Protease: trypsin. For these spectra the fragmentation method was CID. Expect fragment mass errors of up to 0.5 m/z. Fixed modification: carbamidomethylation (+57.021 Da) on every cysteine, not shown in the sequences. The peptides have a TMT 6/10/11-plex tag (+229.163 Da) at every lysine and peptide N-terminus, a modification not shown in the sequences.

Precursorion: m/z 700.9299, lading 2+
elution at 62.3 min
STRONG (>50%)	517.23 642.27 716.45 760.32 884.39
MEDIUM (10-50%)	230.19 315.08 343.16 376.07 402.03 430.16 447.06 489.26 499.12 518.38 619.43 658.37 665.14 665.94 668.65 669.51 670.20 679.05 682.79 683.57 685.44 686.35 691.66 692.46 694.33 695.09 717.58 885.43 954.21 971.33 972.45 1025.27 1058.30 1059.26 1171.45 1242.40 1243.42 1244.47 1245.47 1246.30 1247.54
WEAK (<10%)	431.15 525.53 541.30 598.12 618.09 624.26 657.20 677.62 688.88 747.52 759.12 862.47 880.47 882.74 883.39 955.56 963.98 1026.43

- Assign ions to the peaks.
  m/z 376.07: y1 +K
m/z 447.06: y2 +A
m/z 619.43: y4 +TA
m/z 716.45: y5 +P
m/z 884.39: y7 +PA
m/z 971.33: y8 +S
m/z 1058.30: y9 +S
m/z 343.16: b1 +L
m/z 430.16: b2 +S
m/z 517.23: b3 +S
m/z 685.44: b5 +PA
m/z 883.39: b7 +PT
m/z 499.12: b3-H2O
m/z 315.08: a1
m/z 402.03: a2
m/z 489.26: a3
m/z 691.66: p-H2O²⁺
m/z 717.58: y5 M+1
m/z 885.43: y7 M+1
m/z 972.45: y8 M+1
m/z 1059.26: y9 M+1

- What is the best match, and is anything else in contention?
  LSSPAPTAAK - 0.99

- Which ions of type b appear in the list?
  b1, b2, b3, b5 and b7.

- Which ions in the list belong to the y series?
  y1, y2, y4, y5, y7, y8 and y9.

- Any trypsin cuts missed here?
  No missed sites.

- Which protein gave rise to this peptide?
  ubiquitinyl hydrolase 1 (Usp31, E9Q6Y8, Mus musculus), residues 425 to 434.